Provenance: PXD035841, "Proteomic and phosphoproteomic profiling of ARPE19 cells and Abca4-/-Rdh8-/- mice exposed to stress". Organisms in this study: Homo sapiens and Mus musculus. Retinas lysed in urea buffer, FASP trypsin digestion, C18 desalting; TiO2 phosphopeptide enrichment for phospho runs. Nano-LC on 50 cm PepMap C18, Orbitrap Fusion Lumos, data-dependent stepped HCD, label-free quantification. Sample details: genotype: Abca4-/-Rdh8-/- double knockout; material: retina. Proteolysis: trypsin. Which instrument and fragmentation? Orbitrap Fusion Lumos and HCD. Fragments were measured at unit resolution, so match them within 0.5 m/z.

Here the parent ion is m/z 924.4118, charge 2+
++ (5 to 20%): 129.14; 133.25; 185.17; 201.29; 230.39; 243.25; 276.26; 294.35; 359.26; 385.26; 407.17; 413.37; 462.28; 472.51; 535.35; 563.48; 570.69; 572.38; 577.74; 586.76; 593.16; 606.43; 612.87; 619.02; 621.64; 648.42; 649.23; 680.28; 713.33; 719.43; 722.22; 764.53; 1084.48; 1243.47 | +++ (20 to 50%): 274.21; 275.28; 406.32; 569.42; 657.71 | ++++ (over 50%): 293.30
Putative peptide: KYDADSSGFISAAELC[Carbamidomethyl]N
Estimated confidence: 0.99
Mods: carbamidomethylation on C16 | Elemental formula: C78H118N20O30S | Backbone bonds with an ion: 6 of 16 | Source protein: Secretagogin (Scgn, Q91WD9) | Protein positions: 116-132 | Species: Mus musculus | Measured neutral mass: 1846.809 Da | Cleavage: one end was not made by the enzyme | Stretches of unproven order: K1-I10, S11-A12
What each peak is: [(133.25, "y1"), (274.21, "b2-H2O"), (293.30, "y2"), (406.32, "y3"), (407.17, "y3 iso1"), (535.35, "y4"), (606.43, "y5"), (648.42, "b13-H2O^2"), (657.71, "b13^2"), (722.22, "b14^2"), (764.53, "y7")]